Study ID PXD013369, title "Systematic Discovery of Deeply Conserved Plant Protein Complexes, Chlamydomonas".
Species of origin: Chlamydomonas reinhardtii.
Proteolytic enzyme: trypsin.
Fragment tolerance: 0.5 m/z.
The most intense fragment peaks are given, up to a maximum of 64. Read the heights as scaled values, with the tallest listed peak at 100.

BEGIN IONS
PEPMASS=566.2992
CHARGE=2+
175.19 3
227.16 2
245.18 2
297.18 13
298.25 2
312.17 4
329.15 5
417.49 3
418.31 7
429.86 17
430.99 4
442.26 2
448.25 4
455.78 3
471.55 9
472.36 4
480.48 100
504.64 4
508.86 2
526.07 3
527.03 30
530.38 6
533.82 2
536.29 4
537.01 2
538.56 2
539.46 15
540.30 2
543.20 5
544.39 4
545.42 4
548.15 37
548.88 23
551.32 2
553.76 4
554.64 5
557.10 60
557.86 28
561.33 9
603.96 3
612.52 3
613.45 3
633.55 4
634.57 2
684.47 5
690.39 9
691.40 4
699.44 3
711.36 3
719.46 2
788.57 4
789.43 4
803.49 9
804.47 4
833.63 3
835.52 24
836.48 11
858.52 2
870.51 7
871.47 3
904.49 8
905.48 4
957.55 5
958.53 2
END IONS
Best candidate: GDRIELWSR - near certain, 99%
Calculated mass: 1130.5833 Da; Error: +0.5 ppm; Share of listed intensity explained: 43%; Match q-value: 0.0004; Measured neutral mass: 1130.584 Da; Residues the ladder does not order: G1-D2
Annotated peaks: y1+ +R = 175.19, y3+ +WS = 448.25, y4+ +L = 561.33, y5+ +E = 690.39, y6+ +I = 803.49, y7++ +R = 480.48, b3+ +GDR = 329.15, b4+ +I = 442.26, b6+ +EL = 684.47, b7+ +W = 870.51, b8+ +S = 957.55, y2-NH3+ = 245.18, y7-H2O++ = 471.55, b3-NH3+ = 312.17, p-H2O++ = 557.10, y5+ 13C = 691.40, y6+ 13C = 804.47, b7+ 13C = 871.47, b8+ 13C = 958.53